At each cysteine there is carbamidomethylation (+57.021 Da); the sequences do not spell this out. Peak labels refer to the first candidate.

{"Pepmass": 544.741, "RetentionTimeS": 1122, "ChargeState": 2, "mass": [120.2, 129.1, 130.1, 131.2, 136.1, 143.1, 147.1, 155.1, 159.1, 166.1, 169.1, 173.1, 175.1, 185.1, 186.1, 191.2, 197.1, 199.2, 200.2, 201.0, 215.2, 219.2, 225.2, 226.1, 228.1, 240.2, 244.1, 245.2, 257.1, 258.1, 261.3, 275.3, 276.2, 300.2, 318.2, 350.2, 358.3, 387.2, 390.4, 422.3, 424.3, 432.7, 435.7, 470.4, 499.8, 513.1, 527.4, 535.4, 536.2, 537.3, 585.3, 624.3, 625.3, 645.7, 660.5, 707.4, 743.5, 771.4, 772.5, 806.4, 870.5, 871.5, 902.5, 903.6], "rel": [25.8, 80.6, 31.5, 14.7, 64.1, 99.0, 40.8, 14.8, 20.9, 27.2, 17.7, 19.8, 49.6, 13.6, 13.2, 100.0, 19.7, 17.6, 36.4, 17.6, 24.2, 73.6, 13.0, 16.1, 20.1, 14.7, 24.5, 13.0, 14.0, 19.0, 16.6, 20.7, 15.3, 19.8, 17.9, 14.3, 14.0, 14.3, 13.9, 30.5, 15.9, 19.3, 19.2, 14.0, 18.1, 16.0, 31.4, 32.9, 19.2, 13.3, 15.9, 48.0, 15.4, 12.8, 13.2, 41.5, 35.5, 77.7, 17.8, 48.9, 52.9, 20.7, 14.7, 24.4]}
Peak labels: 147.1 = y1 +K, 275.3 = y2 +Q, 422.3 = y3 +F, 537.3 = y4 +D, 624.3 = y5 +S, 771.4 = y6 +M(+15.99), 870.5 = y7 +V, 219.2 = b2 +SM, 318.2 = b3 +V, 129.1 = y1-18, 300.2 = b3-18, 191.2 = a2, 120.2 = immonium F, 625.3 = y5 M+1, 772.5 = y6 M+1, 871.5 = y7 M+1
Candidates:
1. SMVM(+15.99)SDFQK, very strong, 99%
Modified residues: oxidation on M4; Chemical formula: C45H73N11O16S2; Calculated monoisotopic mass: 1087.4678 Da; Protein: ATP-dependent zinc metalloprotease FtsH (ftsH, P57462); Order not shown by the fragments: S1-M2

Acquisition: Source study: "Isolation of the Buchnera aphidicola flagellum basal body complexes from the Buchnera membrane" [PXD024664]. Organism: Buchnera aphidicola str. APS (Acyrthosiphon pisum). Experimental condition: strain: APS (symbiont of Acyrthosiphon pisum); material: Buchnera cells isolated from pea aphids; host: Acyrthosiphon pisum line LSR1, 4th instar. Proteolysis was carried out with trypsin. Data acquired on Orbitrap Fusion. The fragment scans are low resolution (about ±0.5 m/z).